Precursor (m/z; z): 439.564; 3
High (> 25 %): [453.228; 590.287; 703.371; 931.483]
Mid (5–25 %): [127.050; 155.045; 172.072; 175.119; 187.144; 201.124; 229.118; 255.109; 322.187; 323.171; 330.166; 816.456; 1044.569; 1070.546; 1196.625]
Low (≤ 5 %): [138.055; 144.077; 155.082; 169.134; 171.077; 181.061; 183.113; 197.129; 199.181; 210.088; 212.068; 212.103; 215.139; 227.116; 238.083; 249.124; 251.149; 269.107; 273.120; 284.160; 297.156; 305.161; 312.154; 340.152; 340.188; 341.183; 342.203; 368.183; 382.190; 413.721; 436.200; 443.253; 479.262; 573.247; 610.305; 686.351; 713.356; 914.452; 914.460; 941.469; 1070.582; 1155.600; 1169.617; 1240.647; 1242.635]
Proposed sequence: GNTIDLLHMFR - 99%
Modifications: none
Molecular formula: C58H93N17O16S
Calculated monoisotopic mass: 1315.6707 Da
Explained intensity: 83%
Backbone bonds with an ion: 9 of 10
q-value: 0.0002
From protein: Arp2/3 complex 34 kDa subunit (LOC113507627, A0A7E5X0V4)
Location: 238-248
Order not shown by the fragments: G1-N2
Marked peaks: {"144.077": "a2", "155.045": "b2-NH3", "172.072": "b2", "175.119": "y1", "187.144": "internal TI-CO", "197.129": "internal TI-H2O", "201.124": "internal ID-CO", "215.139": "internal TI", "227.116": "y3²⁺", "229.118": "internal ID", "251.149": "internal LH", "255.109": "b3-H2O", "269.107": "internal HM", "273.120": "b3", "305.161": "y2-NH3", "312.154": "internal TID-H2O", "322.187": "y2", "330.166": "internal TID", "342.203": "internal IDL", "382.190": "internal LHM", "436.200": "y3-NH3", "443.253": "internal TIDL", "453.228": "y3", "479.262": "internal DLLH", "590.287": "y4", "686.351": "y5-NH3", "703.371": "y5", "816.456": "y6", "914.452": "y7-NH3", "931.483": "y7", "1044.569": "y8", "1242.635": "y10-NH3"}

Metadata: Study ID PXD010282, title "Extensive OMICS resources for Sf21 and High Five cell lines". Species in the dataset: Spodoptera frugiperda and Trichoplusia ni. Sample details: strain: High Five; material: cells; extract: tryptic peptides, high pH reversed-phase prefractionated; method: MaxQuant Andromeda peak list, HCD FTMS. Enzyme: trypsin. These are deconvoluted peaks, so an ion of higher charge, the precursor included, can appear at its 1+ m/z.